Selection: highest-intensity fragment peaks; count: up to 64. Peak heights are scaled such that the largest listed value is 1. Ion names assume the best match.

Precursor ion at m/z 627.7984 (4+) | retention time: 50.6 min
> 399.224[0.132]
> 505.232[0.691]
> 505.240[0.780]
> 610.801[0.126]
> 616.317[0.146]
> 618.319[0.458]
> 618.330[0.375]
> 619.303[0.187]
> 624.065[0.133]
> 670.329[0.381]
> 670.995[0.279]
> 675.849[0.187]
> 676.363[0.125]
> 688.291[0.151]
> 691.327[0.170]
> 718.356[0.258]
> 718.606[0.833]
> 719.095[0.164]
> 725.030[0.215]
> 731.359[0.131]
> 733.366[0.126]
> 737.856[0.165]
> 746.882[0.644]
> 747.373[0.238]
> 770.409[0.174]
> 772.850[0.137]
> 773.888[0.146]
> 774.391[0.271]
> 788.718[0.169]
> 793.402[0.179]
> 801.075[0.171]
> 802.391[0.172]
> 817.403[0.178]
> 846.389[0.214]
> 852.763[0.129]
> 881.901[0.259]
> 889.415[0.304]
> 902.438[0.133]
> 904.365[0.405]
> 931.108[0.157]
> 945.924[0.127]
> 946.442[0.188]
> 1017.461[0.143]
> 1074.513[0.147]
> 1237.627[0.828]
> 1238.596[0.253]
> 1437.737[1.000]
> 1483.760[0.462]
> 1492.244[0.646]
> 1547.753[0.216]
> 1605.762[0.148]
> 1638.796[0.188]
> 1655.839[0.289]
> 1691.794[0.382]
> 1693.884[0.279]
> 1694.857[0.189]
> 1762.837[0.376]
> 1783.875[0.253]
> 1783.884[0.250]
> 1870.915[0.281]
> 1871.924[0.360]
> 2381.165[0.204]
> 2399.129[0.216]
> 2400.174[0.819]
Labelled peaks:
505.240 y4
618.319 y5
904.365 b7
1691.794 b13
1762.837 b14
881.901 b14++
846.389 b13++
817.403 y7
691.327 b11++
737.856 y12-NH3++
688.291 b5
1017.461 b8
772.850 b12++
902.438 y15-NH3++
945.924 b15++
Rank 1: KWDEETDIINHYFAQISENR
Confidence: fairly high
Mods: none | Calculated mass: 2507.1717 Da | Bonds covered: 9 of 19 | From protein: Damage-inducible protein DinB (D1632_06835, A0A3M7LCU8) | Order taken from the database: K1-E5, T6-D7, I9-H11, S17-R20

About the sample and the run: Source organism: Chryseobacterium nematophagum. Digestion of the proteins employed trypsin. The mass spectrometer used for acquisition was timsTOF HT.